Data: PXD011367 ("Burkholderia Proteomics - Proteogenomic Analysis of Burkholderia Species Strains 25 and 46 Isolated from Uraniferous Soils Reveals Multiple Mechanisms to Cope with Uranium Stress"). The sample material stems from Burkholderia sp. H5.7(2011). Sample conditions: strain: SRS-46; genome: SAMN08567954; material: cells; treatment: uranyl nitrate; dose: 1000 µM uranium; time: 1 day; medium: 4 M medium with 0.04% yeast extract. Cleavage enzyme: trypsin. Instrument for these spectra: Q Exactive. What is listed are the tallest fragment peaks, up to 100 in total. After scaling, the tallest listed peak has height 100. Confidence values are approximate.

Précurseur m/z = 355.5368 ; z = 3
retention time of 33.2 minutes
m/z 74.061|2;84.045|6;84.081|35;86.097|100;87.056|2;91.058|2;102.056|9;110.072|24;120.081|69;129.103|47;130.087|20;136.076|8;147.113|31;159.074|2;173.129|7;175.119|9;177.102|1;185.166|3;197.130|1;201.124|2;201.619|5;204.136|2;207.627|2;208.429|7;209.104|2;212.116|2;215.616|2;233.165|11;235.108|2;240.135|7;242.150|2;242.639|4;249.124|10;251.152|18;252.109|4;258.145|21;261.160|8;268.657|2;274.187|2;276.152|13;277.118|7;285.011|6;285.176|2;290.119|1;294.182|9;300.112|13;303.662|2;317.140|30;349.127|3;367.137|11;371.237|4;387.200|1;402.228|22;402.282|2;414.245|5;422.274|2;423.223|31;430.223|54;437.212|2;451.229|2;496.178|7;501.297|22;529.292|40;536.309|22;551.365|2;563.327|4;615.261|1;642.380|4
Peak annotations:
74.06  y1²⁺
84.05  imm. E-H2O
84.08  imm. K-NH3
86.10  imm. L/I
102.06  imm. E
120.08  imm. F
129.10  y1-H2O
130.09  y1-NH3
147.11  y1
159.07  b2²⁺
212.12  y3²⁺
215.62  b3²⁺
233.17  LF-CO internal
249.12  FE-CO internal
258.15  y2-H2O
261.16  LF internal
268.66  y4²⁺
276.15  y2
277.12  FE internal
300.11  b2-NH3
317.14  b2
402.23  a3
423.22  y3
430.22  b3
451.23  b7-NH3²⁺
501.30  a4
529.29  b4
536.31  y4
642.38  b5
Peptide call: C[Carbamidomethyl]RLVLFEK, 99%
Molecular formula: C48H81N13O12S
Precursor error: +3.5 ppm
Share of listed intensity explained: 78%
Cleavages seen: 6 of 7
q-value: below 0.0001
Measured neutral mass: 1063.589 Da